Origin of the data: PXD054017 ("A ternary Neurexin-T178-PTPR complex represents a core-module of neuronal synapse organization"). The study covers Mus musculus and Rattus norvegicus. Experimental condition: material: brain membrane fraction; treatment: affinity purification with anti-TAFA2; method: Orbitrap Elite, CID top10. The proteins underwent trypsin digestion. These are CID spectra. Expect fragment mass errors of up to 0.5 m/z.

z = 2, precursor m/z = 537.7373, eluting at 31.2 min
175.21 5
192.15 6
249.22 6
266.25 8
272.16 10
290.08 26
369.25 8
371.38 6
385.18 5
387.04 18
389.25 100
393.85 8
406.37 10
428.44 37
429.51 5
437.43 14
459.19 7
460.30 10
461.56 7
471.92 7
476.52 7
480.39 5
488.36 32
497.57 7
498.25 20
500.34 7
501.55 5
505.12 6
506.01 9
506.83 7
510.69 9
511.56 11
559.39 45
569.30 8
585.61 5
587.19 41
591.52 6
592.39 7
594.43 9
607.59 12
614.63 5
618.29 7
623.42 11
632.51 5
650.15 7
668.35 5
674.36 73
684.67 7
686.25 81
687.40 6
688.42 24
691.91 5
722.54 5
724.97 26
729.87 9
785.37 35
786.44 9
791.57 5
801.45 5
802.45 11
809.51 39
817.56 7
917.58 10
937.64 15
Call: (fo)-NDEEAVVDR
Assignment confidence: fairly high
Also possible: none close
Modifications: formylation on the N-terminus
Chemical formula: C42H67N13O20
Calculated monoisotopic mass: 1073.4625 Da
Precursor error: -2.3 ppm
Bonds covered: 7 of 8
Measured neutral mass: 1073.460 Da
Explained peaks: {"389.25": "y3", "686.25": "b6", "559.39": "y5", "587.19": "b5", "785.37": "b7", "488.36": "y4", "290.08": "y2", "688.42": "y6", "498.25": "b4-H2O", "387.04": "b3", "272.16": "y2-H2O", "786.44": "b7 isotope", "569.30": "b5-H2O", "369.25": "b3-H2O", "817.56": "y7", "687.40": "b6 isotope", "175.21": "y1", "668.35": "b6-H2O"}